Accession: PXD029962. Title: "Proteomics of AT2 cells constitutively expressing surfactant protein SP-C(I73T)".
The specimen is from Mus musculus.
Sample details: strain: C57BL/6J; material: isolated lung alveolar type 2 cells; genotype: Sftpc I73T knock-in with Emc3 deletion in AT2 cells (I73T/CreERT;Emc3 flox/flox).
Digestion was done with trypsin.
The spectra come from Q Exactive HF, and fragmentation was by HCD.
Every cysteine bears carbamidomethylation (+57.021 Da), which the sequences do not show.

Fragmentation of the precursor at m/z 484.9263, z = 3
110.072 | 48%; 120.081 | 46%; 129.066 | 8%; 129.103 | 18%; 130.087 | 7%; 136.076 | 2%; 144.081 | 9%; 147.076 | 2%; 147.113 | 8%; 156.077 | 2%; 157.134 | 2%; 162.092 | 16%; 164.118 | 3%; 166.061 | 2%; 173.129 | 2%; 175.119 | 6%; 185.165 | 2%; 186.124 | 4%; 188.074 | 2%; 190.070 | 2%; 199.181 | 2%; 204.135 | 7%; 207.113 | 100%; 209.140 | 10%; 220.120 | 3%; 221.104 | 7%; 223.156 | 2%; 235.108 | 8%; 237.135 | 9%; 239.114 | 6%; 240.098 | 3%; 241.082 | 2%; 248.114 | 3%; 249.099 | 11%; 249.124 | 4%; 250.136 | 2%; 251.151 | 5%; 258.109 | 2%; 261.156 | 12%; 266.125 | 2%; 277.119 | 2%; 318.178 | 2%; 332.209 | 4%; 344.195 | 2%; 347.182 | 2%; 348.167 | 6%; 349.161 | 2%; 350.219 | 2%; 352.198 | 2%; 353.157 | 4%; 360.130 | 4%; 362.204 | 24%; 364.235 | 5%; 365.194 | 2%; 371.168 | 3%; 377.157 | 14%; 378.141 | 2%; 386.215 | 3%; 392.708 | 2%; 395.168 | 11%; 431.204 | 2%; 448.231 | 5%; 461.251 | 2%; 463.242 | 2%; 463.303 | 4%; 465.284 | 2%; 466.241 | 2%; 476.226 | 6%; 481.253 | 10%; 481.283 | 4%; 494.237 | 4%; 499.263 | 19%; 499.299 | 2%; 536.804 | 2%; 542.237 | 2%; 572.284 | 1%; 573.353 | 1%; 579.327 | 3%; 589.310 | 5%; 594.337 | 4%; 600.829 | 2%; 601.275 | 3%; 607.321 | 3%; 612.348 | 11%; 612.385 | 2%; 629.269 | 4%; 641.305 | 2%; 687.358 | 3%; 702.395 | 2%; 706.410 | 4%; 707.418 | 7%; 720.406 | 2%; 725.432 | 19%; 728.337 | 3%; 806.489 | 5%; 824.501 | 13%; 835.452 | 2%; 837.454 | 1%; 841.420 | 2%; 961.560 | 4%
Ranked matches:
  SFEQHVLLHTGGK (prob. 0.99)
Modifications: none
Theoretical neutral mass: 1451.7521 Da
Precursor mass error: +3.4 ppm
Bonds covered: 10 of 12
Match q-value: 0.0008
Protein: Fatty acid synthase (Fasn, P19096)
Taxon: Mus musculus
Peptide ends: one end was not made by the enzyme
Order not fixed by the main ion series: S1-F2, E3-Q4
Ion assignments:
110.072 → Imm-H
120.081 → Imm-F
129.103 → y1-H2O
130.087 → y1-NH3
147.113 → y1
186.124 → y2-H2O
204.135 → y2
207.113 → a2
209.140 → internal HV-CO
221.104 → internal HT-H2O
223.156 → internal LH-CO
235.108 → b2
237.135 → internal HV
239.114 → internal HT
240.098 → internal EQ-H2O
249.124 → internal FE-CO
250.136 → y5^2
251.151 → internal LH
258.109 → internal EQ
261.156 → y3
266.125 → internal QH
277.119 → internal FE
344.195 → y4-H2O
350.219 → internal HVL
352.198 → internal LHT
353.157 → internal HTGG
362.204 → y4
364.235 → internal LLH
365.194 → internal QHV
377.157 → internal EQH-H2O
395.168 → internal EQH
463.303 → internal HVLL
465.284 → internal LLHT
481.253 → y5-H2O
481.283 → y9^2
494.237 → internal EQHV
499.263 → y5
536.804 → y10-NH3^2
542.237 → internal FEQH
594.337 → y6-H2O
600.829 → y11-H2O^2
601.275 → a5
612.348 → y6
629.269 → b5
707.418 → y7-H2O
725.432 → y7
728.337 → b6
806.489 → y8-H2O
824.501 → y8
841.420 → b7
961.560 → y9